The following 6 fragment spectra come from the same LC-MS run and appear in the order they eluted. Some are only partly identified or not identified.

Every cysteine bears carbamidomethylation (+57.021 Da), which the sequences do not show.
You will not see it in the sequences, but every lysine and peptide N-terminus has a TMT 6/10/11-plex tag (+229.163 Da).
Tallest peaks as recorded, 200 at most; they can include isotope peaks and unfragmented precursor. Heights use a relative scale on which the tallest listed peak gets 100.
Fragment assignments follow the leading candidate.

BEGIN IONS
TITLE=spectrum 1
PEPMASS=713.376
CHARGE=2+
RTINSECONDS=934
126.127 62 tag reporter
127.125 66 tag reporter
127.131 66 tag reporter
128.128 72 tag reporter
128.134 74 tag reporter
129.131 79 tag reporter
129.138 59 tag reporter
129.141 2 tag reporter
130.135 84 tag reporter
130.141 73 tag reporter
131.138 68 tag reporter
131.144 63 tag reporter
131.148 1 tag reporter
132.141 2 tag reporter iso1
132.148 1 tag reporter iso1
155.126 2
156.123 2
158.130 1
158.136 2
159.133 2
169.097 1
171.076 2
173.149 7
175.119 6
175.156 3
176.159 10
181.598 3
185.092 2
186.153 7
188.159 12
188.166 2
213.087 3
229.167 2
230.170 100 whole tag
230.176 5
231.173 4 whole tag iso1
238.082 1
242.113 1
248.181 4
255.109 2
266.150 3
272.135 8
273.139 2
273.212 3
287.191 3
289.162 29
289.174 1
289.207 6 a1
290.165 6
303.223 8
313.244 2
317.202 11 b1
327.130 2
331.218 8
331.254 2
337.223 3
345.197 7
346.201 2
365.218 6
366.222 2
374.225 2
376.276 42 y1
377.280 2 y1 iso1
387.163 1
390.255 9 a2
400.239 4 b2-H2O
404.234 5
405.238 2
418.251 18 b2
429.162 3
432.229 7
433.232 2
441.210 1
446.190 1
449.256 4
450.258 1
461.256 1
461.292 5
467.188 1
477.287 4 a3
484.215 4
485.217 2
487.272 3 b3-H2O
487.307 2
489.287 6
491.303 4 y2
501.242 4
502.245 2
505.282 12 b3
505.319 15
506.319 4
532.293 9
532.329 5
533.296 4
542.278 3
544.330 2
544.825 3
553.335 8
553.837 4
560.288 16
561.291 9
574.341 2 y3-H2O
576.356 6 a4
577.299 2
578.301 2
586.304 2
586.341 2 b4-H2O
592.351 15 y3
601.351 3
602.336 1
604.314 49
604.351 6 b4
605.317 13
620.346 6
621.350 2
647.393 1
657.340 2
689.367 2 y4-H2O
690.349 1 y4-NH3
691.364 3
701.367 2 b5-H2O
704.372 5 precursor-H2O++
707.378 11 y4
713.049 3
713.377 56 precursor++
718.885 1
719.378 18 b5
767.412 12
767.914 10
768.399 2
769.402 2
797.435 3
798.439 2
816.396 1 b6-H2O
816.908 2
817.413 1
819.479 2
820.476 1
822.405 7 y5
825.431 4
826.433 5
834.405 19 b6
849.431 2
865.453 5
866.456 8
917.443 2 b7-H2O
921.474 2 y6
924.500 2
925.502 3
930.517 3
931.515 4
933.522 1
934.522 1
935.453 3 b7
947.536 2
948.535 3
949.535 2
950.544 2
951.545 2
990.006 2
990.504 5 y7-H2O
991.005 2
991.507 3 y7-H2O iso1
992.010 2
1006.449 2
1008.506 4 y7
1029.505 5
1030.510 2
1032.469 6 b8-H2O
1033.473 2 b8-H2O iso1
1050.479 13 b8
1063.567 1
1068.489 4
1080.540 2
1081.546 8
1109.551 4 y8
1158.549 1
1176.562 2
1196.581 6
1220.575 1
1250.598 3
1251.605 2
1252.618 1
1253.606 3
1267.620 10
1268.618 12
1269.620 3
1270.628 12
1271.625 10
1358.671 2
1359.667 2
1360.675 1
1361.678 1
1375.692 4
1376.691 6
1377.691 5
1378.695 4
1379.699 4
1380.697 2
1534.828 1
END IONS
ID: STSVDDTDK 99%
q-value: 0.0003; Measured neutral mass: 1424.737 Da
Looks chimeric with: DSQPPAVPDNR, 2+, precursor 712.87. Ions: y1 175.119, y2 289.162, b2 432.229, y4 501.242, b3 560.288, b4 657.340, y7 768.399, b6 825.431, y8 865.453, b7 924.500, y10 1080.540

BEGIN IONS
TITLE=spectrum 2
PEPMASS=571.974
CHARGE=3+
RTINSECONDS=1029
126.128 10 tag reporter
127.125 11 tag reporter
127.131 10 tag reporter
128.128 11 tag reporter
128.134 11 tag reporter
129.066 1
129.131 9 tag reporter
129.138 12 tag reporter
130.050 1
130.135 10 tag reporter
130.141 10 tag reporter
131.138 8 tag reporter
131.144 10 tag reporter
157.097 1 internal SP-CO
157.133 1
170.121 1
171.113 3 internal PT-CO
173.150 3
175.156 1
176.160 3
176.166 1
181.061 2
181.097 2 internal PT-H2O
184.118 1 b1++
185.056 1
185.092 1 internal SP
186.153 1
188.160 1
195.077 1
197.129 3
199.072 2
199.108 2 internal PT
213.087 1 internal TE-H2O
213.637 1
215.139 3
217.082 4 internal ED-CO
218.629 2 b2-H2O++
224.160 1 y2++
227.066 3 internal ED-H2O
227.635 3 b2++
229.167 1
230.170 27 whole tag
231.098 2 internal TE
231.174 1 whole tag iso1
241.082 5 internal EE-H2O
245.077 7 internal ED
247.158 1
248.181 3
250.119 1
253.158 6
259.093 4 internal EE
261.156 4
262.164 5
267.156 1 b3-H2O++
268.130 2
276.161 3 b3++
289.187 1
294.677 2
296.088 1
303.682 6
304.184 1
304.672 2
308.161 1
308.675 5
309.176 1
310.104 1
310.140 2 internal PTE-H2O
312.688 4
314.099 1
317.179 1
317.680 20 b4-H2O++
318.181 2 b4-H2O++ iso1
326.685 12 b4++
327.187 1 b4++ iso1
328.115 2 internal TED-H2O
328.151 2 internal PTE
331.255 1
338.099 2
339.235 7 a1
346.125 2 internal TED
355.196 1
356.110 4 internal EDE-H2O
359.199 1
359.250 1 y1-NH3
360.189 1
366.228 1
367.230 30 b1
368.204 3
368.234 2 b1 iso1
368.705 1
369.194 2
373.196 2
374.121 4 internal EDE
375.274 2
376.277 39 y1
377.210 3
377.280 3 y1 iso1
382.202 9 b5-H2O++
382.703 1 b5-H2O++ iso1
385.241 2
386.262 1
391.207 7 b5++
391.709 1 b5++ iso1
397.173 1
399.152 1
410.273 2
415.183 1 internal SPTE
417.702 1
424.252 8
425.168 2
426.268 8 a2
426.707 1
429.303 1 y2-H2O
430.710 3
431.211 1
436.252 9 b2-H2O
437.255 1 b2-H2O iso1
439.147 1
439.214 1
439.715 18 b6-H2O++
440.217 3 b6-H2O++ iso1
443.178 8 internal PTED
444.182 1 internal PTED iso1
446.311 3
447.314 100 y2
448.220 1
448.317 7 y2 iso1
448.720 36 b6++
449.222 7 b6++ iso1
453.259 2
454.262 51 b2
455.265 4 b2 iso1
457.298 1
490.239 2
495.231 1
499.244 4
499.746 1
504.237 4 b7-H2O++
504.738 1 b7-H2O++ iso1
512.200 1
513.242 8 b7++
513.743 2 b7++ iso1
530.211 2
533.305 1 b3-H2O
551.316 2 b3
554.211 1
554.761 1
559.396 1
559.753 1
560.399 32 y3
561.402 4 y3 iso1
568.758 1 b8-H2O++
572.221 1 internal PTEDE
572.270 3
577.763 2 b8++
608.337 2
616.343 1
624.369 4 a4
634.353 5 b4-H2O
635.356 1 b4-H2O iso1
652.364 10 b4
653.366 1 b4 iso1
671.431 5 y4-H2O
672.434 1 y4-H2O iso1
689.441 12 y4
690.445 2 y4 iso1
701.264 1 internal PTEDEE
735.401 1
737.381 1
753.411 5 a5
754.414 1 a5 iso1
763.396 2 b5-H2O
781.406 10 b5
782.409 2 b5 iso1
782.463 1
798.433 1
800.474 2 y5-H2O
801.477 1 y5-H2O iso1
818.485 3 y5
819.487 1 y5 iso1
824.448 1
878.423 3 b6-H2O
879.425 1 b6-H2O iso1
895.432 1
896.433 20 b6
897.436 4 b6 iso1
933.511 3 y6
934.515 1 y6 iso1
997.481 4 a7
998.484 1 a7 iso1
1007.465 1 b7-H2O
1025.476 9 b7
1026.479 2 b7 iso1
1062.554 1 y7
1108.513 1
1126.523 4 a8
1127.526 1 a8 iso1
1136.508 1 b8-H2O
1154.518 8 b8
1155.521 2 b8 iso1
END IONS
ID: HSPTEDEEIAK 99%
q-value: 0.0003; Measured neutral mass: 1712.900 Da

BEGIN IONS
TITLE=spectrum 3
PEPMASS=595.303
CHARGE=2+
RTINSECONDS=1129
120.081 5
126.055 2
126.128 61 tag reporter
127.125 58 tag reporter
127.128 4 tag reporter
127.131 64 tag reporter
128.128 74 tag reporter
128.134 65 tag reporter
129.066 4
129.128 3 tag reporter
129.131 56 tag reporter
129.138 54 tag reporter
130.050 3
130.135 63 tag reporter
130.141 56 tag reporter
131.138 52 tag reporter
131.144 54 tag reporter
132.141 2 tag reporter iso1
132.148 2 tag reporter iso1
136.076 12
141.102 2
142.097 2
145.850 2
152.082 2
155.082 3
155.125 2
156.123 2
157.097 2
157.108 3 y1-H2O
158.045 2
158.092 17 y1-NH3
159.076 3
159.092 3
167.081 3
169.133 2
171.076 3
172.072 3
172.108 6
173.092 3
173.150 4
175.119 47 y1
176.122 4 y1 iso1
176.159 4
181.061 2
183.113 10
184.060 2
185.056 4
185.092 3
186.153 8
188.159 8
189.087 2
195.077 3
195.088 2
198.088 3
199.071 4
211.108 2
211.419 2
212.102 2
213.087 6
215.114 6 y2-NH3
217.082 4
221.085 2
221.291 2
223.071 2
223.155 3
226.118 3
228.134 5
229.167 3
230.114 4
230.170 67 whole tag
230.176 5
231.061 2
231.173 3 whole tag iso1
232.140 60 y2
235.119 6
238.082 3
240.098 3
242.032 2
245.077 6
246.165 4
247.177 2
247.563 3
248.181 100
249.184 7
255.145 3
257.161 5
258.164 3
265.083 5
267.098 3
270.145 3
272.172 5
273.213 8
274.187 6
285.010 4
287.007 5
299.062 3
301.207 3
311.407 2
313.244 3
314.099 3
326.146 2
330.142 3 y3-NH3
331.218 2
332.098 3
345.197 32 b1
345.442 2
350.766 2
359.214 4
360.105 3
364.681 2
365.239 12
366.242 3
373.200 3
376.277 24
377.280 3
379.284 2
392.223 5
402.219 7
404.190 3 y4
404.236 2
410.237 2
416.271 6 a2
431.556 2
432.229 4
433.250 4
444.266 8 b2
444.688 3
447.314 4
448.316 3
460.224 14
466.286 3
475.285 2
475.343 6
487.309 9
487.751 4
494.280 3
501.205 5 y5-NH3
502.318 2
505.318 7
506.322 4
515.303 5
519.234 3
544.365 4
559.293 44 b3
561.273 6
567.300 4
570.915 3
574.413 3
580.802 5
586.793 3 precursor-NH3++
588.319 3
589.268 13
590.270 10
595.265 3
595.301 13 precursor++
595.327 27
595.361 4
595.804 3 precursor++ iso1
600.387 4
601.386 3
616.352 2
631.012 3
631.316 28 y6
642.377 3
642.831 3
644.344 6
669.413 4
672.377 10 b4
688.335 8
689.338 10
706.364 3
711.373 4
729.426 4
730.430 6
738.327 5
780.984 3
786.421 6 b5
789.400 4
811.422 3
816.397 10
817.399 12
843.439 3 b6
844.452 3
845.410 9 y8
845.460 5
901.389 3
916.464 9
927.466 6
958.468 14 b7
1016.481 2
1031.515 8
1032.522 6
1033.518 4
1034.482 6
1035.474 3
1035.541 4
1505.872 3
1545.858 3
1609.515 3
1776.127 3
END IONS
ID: DVDLNGDGR 99%
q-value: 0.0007; Measured neutral mass: 1188.591 Da
Looks chimeric with: DDEVQVVR, 2+, precursor 594.82. Ions: y2 274.187, b2 460.224, b3 589.268, y5 600.387, b4 688.335, y6 729.426, b5 816.397, y7 844.452

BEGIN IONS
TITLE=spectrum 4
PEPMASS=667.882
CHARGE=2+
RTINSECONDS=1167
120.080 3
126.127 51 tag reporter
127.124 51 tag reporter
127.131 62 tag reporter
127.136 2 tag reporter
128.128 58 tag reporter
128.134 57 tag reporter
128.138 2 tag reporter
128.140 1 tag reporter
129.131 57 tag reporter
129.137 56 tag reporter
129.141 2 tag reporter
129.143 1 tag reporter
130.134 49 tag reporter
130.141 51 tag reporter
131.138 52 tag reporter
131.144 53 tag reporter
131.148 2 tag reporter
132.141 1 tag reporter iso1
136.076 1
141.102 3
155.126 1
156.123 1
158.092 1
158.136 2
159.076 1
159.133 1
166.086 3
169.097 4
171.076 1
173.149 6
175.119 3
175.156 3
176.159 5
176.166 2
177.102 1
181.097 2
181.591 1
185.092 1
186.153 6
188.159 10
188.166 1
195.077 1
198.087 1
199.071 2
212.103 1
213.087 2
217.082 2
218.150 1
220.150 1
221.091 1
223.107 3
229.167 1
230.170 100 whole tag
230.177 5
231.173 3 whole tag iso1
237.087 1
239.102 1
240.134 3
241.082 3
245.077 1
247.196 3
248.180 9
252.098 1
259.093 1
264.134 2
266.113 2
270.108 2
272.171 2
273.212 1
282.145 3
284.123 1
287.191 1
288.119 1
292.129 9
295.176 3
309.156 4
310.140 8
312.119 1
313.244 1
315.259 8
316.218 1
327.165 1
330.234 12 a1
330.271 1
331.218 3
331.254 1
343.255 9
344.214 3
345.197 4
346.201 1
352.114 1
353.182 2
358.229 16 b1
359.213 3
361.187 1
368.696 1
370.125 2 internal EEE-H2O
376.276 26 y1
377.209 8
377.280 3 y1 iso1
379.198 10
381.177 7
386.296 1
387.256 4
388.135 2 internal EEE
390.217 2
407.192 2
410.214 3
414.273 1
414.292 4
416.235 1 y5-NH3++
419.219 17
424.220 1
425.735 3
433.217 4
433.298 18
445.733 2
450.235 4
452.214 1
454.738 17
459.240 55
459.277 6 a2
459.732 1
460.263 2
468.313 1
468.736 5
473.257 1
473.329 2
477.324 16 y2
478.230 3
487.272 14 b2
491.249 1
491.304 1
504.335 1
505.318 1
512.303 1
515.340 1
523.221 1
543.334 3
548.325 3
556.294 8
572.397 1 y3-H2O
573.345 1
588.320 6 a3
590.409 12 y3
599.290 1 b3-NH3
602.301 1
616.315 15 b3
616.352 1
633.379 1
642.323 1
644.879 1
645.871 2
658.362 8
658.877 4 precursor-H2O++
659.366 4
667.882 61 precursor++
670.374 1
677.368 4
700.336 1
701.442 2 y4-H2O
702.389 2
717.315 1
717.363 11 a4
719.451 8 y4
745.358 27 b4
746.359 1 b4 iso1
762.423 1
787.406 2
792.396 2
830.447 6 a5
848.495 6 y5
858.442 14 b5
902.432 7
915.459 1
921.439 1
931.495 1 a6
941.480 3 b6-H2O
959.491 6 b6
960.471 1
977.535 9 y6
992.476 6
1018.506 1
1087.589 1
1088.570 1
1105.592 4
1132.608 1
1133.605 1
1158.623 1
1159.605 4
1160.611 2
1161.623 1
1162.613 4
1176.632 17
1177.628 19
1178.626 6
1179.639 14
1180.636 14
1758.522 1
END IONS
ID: QEEELTK 80%; alternatively QEEEITK 20%
Leucine and isoleucine cannot be told apart here.
Measured neutral mass: 1333.749 Da

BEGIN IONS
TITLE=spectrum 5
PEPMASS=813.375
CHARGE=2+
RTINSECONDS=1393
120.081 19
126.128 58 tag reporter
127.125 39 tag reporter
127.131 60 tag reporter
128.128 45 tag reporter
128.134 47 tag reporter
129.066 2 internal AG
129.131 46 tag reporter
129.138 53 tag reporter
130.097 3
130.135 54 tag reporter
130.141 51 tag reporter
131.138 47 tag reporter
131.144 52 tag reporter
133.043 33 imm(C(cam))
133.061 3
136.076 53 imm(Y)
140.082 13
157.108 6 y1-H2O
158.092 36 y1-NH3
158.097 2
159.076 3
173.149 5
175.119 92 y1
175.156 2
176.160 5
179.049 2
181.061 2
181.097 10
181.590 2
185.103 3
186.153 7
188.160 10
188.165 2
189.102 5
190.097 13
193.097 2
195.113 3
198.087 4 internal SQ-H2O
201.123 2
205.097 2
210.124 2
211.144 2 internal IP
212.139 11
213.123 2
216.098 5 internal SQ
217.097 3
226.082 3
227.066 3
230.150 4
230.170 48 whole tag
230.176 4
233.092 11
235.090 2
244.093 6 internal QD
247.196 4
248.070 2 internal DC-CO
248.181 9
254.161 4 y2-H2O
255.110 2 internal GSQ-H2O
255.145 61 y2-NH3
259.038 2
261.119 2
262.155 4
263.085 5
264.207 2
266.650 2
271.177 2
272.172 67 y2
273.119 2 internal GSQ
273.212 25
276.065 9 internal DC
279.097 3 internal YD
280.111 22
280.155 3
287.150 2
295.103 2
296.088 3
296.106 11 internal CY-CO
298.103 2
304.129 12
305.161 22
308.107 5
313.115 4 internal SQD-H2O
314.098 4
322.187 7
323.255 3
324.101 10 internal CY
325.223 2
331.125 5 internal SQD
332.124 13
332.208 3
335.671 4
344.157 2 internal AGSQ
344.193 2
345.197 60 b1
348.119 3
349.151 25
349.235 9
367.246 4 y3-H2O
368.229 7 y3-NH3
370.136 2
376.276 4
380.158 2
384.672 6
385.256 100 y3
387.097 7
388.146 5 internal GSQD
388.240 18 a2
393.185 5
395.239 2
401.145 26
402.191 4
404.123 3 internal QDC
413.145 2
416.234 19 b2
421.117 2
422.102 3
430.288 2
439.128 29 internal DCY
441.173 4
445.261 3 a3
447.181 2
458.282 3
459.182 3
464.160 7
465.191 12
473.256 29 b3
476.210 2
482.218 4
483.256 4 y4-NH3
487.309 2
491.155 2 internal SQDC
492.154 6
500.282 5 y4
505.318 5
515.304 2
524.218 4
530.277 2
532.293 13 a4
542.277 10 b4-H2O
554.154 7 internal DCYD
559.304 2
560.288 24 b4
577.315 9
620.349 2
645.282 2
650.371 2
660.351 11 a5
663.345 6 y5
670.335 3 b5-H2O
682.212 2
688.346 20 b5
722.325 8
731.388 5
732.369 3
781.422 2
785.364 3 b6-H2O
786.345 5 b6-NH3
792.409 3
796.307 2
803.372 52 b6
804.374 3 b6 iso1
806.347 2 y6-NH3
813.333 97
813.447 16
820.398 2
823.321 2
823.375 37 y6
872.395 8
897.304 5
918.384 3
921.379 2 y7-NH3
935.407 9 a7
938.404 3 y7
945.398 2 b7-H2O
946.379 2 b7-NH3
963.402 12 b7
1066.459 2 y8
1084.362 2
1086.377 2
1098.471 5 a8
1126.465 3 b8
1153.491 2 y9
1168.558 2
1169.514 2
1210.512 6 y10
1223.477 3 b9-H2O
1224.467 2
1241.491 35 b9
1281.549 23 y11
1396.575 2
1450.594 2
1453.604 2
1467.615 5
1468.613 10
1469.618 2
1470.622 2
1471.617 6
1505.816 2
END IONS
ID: DAGSQDCYDIPR 99%
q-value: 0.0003; Measured neutral mass: 1624.735 Da

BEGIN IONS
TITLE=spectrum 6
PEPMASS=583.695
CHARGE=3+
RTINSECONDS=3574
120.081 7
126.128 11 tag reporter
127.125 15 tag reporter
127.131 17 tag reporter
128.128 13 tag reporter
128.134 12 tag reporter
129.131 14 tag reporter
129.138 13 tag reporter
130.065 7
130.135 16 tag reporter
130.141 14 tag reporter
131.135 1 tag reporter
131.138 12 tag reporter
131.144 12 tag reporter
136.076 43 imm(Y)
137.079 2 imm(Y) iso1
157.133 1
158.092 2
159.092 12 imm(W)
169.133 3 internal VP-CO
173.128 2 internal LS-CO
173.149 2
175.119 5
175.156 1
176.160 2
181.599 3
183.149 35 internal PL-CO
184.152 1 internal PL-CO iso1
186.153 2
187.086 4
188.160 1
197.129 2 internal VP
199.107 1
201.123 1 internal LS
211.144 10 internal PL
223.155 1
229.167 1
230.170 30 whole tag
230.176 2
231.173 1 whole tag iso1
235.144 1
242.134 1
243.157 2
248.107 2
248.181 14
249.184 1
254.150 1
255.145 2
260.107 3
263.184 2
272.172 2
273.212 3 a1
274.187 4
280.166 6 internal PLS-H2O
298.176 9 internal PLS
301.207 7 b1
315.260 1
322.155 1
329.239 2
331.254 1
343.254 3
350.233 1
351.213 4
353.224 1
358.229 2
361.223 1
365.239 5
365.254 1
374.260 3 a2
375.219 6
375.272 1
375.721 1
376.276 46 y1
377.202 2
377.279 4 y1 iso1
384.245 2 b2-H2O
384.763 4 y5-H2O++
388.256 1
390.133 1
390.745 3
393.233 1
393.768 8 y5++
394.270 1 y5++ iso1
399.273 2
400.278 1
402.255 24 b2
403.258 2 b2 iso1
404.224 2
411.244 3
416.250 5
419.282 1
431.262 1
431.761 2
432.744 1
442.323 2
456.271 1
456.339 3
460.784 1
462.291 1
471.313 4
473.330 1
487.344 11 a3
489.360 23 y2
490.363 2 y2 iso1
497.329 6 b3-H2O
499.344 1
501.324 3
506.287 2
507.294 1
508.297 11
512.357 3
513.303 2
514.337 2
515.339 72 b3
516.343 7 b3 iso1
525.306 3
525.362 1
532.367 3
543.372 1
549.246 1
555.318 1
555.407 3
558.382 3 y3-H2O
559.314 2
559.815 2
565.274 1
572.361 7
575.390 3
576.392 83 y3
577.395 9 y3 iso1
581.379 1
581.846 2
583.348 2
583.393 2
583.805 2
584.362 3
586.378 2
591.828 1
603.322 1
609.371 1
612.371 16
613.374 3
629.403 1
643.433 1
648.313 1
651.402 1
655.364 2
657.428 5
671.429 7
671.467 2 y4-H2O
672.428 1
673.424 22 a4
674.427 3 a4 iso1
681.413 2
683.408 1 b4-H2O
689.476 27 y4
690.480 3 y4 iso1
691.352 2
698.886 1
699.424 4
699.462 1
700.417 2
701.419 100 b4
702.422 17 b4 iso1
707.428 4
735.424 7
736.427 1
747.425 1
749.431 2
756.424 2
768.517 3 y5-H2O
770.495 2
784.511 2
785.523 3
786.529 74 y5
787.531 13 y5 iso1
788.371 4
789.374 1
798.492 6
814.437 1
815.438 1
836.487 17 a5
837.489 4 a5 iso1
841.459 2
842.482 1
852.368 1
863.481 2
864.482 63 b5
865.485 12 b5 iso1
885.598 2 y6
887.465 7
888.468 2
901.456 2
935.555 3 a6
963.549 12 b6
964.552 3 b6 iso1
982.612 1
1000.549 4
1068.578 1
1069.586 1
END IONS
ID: ATLWYVPLSLK 99%
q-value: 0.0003; Measured neutral mass: 1748.063 Da

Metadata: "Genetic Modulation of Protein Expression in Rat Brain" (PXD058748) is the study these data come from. The sample analysed here came from Rattus norvegicus. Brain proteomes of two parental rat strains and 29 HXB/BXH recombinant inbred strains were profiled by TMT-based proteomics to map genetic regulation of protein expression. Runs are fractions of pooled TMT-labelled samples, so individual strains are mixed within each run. Experimental condition: material: whole brain. The digesting enzyme was trypsin. Acquisition details: instrument Orbitrap Fusion, fragmentation HCD.